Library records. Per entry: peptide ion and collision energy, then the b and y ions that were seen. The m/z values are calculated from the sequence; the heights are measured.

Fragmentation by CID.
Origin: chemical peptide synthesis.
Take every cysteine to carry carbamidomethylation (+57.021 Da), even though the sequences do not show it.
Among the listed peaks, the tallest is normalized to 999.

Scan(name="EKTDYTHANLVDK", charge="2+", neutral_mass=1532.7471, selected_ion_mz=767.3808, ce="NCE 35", mz=[262.140, 359.193, 361.208, 438.198, 474.219, 530.775, 588.335, 637.283, 638.812, 659.372, 694.328, 702.859, 738.330, 796.431, 875.389, 897.479, 946.427, 1060.469, 1173.553, 1175.569, 1272.622, 1276.617, 1387.649], intensity=[333, 133, 200, 200, 466, 67, 400, 266, 599, 599, 999, 733, 266, 733, 266, 799, 200, 733, 67, 400, 466, 799, 333], annotation=["y2", "b3", "y3", "b7^2+", "b4", "y9^2+", "y5", "b5", "y11^2+", "y6", "b12^2+", "y12^2+", "b6", "y7", "b7", "y8", "b8", "b9", "b10", "y10", "b11", "y11", "b12"])

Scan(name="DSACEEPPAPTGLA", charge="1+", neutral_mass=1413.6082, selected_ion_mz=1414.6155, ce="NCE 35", mz=[458.261, 626.351, 692.219, 723.404, 852.446, 957.362, 1141.519, 1155.462, 1212.557, 1325.568], intensity=[30, 20, 10, 999, 30, 400, 30, 70, 50, 330], annotation=["y5", "y7", "b6", "y8", "y9", "b9", "y11", "b11", "y12", "b13"])

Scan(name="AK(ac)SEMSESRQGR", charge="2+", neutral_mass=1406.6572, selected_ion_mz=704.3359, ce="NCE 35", mz=[232.140, 242.150, 329.182, 338.652, 360.199, 410.207, 458.225, 475.727, 516.300, 524.740, 540.249, 583.765, 588.769, 589.265, 603.332, 617.280, 668.817, 676.297, 732.375, 805.340, 819.407, 892.372, 950.447, 1048.473, 1079.490, 1166.522, 1176.531, 1233.553], intensity=[40, 330, 160, 20, 240, 60, 150, 999, 60, 10, 120, 260, 40, 100, 819, 40, 310, 60, 40, 70, 50, 10, 130, 260, 50, 100, 100, 330], annotation=["y2", "b2", "b3", "b6^2+", "y3", "y7^2+", "b4", "y8^2+", "y4", "b9^2+", "y9^2+", "y10^2+", "b10^2+", "b5", "y5", "b11^2+", "y11^2+", "b6", "y6", "b7", "y7", "b8", "y8", "b9", "y9", "y10", "b10", "b11"])

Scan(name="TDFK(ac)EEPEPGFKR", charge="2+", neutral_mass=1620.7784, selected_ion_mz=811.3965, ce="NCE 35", mz=[303.214, 364.150, 415.730, 450.282, 507.304, 534.256, 544.772, 558.248, 586.759, 604.357, 629.825, 663.298, 703.359, 733.399, 760.873, 792.341, 830.452, 889.394, 959.495, 1018.436, 1088.537, 1258.643, 1319.579, 1447.674], intensity=[30, 20, 10, 30, 30, 100, 20, 20, 30, 799, 100, 120, 999, 50, 60, 220, 849, 20, 310, 180, 380, 40, 40, 20], annotation=["y2", "b3", "y7^2+", "y3", "y4", "b4", "y9^2+", "b9^2+", "b10^2+", "y5", "y10^2+", "b5", "y11^2+", "y6", "y12^2+", "b6", "y7", "b7", "y8", "b8", "y9", "y10", "b11", "b12"])

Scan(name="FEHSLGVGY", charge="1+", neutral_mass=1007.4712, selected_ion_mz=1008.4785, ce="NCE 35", mz=[414.177, 501.209, 508.277, 595.309, 614.293, 671.315, 732.367, 770.383, 827.405], intensity=[50, 50, 10, 20, 150, 180, 180, 999, 250], annotation=["b3", "b4", "y5", "y6", "b5", "b6", "y7", "b7", "b8"])

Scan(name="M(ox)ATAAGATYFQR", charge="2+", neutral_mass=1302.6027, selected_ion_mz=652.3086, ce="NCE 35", mz=[219.080, 303.178, 320.127, 391.165, 450.246, 462.202, 519.223, 543.272, 590.260, 613.309, 691.308, 714.357, 785.394, 842.416, 854.371, 913.453, 984.490, 1001.440, 1085.537, 1129.498], intensity=[143, 63, 63, 79, 222, 238, 48, 48, 111, 238, 63, 365, 206, 999, 63, 539, 412, 32, 222, 63], annotation=["b2", "y2", "b3", "b4", "y3", "b5", "b6", "y10^2+", "b7", "y4", "b8", "y5", "y6", "y7", "b9", "y8", "y9", "b10", "y10", "b11"])

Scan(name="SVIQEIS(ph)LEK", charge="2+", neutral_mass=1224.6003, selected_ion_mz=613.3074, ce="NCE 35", mz=[187.108, 276.155, 300.192, 335.165, 389.239, 399.686, 428.250, 463.715, 520.257, 556.238, 557.293, 569.791, 669.322, 670.377, 798.365, 837.375, 926.423, 950.459, 1039.507, 1079.502], intensity=[100, 50, 220, 20, 60, 60, 120, 160, 999, 739, 320, 240, 190, 240, 220, 60, 140, 50, 340, 210], annotation=["b2", "y2", "b3", "y5^2+", "y3", "y6^2+", "b4", "y7^2+", "y8^2+", "y4", "b5", "y9^2+", "y5", "b6", "y6", "b7", "y7", "b8", "y8", "b9"])

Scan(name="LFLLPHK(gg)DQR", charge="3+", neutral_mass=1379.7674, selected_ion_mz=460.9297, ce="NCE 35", mz=[261.160, 303.178, 374.244, 399.204, 447.731, 487.328, 504.273, 539.806, 560.815, 634.349, 894.454], intensity=[170, 80, 40, 20, 190, 10, 90, 60, 999, 140, 10], annotation=["b2", "y2", "b3", "y5^2+", "y6^2+", "b4", "y7^2+", "b8^2+", "y8^2+", "y9^2+", "y6"])

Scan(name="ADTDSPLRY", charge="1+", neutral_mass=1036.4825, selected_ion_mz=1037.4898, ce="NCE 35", mz=[548.319, 635.351, 851.426, 856.416], intensity=[50, 999, 879, 70], annotation=["y4", "y5", "y7", "b8"])

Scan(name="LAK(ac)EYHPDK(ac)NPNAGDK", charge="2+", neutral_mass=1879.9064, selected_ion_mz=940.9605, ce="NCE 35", mz=[319.161, 355.234, 390.198, 484.277, 583.796, 601.294, 617.794, 640.817, 647.340, 699.326, 715.337, 746.365, 763.847, 781.884, 784.399, 810.394, 848.900, 867.908, 881.452, 884.418, 885.442, 996.479, 1000.469, 1097.522, 1166.584, 1234.581, 1280.627, 1377.680, 1397.644, 1491.723, 1526.687, 1562.760, 1619.781, 1734.808], intensity=[30, 40, 30, 20, 60, 270, 20, 10, 60, 40, 90, 10, 20, 60, 649, 10, 140, 40, 20, 60, 260, 190, 70, 999, 150, 230, 360, 20, 140, 60, 60, 80, 30, 40], annotation=["y3", "b3", "y4", "b4", "b9^2+", "y6", "y11^2+", "b10^2+", "b5", "y12^2+", "y7", "b12^2+", "y13^2+", "b13^2+", "b6", "b14^2+", "y14^2+", "b15^2+", "b7", "y15^2+", "y8", "b8", "y9", "y10", "b9", "y11", "b10", "b11", "y12", "b12", "y13", "b13", "b14", "b15"])